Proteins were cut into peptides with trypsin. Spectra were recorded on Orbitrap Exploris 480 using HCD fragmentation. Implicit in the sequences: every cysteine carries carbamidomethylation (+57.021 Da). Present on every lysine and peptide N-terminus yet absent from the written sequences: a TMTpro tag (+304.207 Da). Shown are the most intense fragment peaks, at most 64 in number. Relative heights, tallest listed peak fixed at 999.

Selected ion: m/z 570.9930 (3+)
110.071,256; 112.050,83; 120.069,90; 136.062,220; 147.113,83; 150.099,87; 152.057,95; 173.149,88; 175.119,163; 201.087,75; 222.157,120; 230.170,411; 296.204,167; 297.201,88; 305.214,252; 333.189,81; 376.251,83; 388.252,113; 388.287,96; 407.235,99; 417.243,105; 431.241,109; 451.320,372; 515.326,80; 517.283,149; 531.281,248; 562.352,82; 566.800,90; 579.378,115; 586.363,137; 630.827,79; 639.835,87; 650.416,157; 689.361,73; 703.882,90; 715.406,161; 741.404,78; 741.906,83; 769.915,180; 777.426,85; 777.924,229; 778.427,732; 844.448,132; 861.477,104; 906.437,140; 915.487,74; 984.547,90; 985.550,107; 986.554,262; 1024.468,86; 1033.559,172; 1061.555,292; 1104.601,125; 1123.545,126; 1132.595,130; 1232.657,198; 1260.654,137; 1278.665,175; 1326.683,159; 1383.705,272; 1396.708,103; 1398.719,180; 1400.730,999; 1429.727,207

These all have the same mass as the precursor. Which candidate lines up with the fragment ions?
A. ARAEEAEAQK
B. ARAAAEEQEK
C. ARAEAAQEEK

A = ARAEEAEAQK.

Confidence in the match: 99%
Fragment ions: whole tag = 305.21, b1+ = 376.25, b5++ = 431.24, y1+ = 451.32, b2-NH3+ = 515.33, b7++ = 531.28, y2-NH3+ = 562.35, b8++ = 566.80, y2+ = 579.38, b3-NH3+ = 586.36, b9++ = 630.83, y3+ = 650.42, b4-NH3+ = 715.41, b5-NH3+ = 844.45, b5+ = 861.48, b6-NH3+ = 915.49, a7+ = 1033.56, b7+ = 1061.56, a8+ = 1104.60, b8+ = 1132.60, a9+ = 1232.66, b9+ = 1260.65